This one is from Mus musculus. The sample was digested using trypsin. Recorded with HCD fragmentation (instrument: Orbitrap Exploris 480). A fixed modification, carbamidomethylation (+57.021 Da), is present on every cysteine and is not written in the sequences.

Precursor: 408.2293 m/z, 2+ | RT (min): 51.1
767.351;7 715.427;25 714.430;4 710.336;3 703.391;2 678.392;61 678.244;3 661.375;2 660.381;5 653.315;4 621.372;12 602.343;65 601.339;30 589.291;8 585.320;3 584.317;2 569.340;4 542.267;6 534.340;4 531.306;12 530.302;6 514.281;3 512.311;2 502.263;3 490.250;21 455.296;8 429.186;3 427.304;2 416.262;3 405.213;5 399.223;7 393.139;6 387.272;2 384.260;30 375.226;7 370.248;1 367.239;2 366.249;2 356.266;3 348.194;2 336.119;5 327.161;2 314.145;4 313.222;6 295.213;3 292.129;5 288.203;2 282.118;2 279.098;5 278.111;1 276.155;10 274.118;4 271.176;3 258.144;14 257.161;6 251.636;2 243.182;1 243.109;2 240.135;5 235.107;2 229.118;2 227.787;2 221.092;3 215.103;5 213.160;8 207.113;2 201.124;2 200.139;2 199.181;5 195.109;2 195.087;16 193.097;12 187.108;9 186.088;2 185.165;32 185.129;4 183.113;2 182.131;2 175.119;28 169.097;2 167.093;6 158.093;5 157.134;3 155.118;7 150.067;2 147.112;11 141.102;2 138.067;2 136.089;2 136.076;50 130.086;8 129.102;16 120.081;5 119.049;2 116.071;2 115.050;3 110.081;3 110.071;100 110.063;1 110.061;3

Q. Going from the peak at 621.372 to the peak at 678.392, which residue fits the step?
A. Spacing 57.020 -> glycine (G), residue mass 57.021.

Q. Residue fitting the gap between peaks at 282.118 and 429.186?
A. Between the peaks lies a gap of 147.068, matching phenylalanine (F), for which the residue mass is 147.068.

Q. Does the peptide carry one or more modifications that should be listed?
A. The answer is no.

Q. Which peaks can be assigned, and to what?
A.
y1 175.119
y3 387.272
y4 534.340
y5 621.372
y6 678.392
b2 195.087
b3 282.118
b4 429.186
b5 542.267
y1-NH3 158.093
y2-NH3 257.161
y3-NH3 370.248
y6-H2O 660.381
y6-NH3 661.375
a2 167.093
p-H2O++ 399.223
int GSF-H2O 274.118
int GSF 292.129
int SFL 348.194
int GSFL 405.213
immonium H 110.071
immonium F 120.081

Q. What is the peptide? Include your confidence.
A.
#1 HGSFLVR [high]
Likely also present: KALAAGGYDVEK (3+), giving y1 147.112, b2 200.139, y2 276.155, b3 313.222, y3 375.226, b4 384.260, b5 455.296, y4 490.250, b7 569.340, y5 653.315, y6 710.336, y7 767.351